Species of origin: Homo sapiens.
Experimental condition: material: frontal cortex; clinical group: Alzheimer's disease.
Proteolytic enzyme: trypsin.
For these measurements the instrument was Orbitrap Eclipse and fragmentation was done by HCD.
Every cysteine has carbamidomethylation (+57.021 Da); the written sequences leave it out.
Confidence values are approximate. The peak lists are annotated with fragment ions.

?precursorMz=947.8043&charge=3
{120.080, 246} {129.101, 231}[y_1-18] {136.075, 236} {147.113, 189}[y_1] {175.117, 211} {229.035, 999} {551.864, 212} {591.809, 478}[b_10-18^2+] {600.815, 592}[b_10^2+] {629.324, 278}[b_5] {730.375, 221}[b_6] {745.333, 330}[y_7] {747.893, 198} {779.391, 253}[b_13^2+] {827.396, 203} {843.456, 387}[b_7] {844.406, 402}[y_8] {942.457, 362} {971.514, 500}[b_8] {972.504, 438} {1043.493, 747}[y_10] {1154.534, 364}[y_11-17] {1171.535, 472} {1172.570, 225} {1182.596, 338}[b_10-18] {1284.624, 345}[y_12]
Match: TRELETLQQTVEELQAQVHSMDGAK - 0.90
Mods: none
Elemental formula: C118H197N35O44S
Calculated mass: 2840.3974 Da
Intensity explained: 60%
Cleavages seen: 10 of 24
Source protein: GRIP1-associated protein 1 (GRIPAP1, Q4V328)
Precursor neutral mass: 2840.391 Da